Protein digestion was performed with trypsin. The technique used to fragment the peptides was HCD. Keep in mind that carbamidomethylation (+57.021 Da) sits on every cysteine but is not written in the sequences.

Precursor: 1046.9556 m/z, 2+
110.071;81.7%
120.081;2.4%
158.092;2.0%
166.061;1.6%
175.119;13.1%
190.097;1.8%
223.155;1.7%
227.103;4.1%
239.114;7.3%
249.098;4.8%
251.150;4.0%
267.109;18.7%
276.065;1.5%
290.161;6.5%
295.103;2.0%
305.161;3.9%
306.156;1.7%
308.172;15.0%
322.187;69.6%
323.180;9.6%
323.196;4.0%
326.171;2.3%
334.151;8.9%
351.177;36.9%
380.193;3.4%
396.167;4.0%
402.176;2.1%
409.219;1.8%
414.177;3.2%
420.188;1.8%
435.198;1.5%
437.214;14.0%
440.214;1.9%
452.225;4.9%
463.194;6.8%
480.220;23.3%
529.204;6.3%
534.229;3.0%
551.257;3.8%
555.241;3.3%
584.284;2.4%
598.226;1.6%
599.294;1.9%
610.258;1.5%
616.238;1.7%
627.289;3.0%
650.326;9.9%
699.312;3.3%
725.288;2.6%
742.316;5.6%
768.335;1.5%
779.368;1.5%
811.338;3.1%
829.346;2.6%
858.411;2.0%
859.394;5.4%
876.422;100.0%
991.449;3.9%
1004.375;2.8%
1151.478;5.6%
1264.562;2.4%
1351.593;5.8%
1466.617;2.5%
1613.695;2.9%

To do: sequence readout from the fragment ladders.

Charge 2+ and m/z 1046.9556 put the neutral mass of the precursor at 2091.897 Da.

Beginning at water plus a proton (19.018), read the y ions from the C-terminus:
y1 175.119: +156.101 = R
y2 322.187: +147.068 = F
y3 437.214: +115.027 = D
y4 551.257: +114.043 = N
y5 650.326: +99.069 = V
y6 779.368: +129.042 = E
y7 876.422: +97.054 = P
y8 991.449: +115.027 = D
y9 1151.478: +160.029 = C(+57.02)
y10 1264.562: +113.084 = L/I
y11 1351.593: +87.031 = S
y12 1466.617: +115.024 = D
y13 1613.695: +147.078 = F
Delta (MH+ - last y): 479.21 = a gap, not read here

Beginning at a proton (1.007), read the b ions from the N-terminus:
b? 351.177: +350.170 = a gap, not read here
b? 480.220: +129.043 = E
b? 627.289: +147.069 = F
b? 742.316: +115.027 = D
b? 829.346: +87.030 = S

Result: <gap 350.170>EFDSLCDPEVNDFR, incomplete where a mass is shown. Each L may be isoleucine.

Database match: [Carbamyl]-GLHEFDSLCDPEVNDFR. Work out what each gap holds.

- [Carbamyl]-GLH: calculated 350.170, observed 350.170
Total: 2091.896 Da calculated, 2091.897 Da from the precursor.

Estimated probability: 0.99
Peak assignments: imm. H at 110.071, imm. F at 120.081, y1-NH3 at 158.092, y1 at 175.119, internal-LH-CO at 223.155, internal-PE at 227.103, internal-HE-CO at 239.114, internal-HE-H2O at 249.098, internal-LH at 251.150, internal-HE at 267.109, internal-CD at 276.065, y2-NH3 at 305.161, y2 at 322.187, a3 at 323.180, internal-PEV at 326.171, b3 at 351.177, internal-LHE at 380.193, internal-HEF-H2O at 396.167, internal-HEF at 414.177, y3-NH3 at 420.188, y3 at 437.214, internal-PEVN at 440.214, a4 at 452.225, b4 at 480.220, internal-HEFD at 529.204, y4-NH3 at 534.229, y4 at 551.257, internal-PEVND at 555.241, a5 at 599.294, b5 at 627.289, y5 at 650.326, b6 at 742.316, y6 at 779.368, b7-H2O at 811.338, b7 at 829.346, y7-H2O at 858.411, y7-NH3 at 859.394, y7 at 876.422, y8 at 991.449, y9 at 1151.478, y10 at 1264.562, y11 at 1351.593, y12 at 1466.617, y13 at 1613.695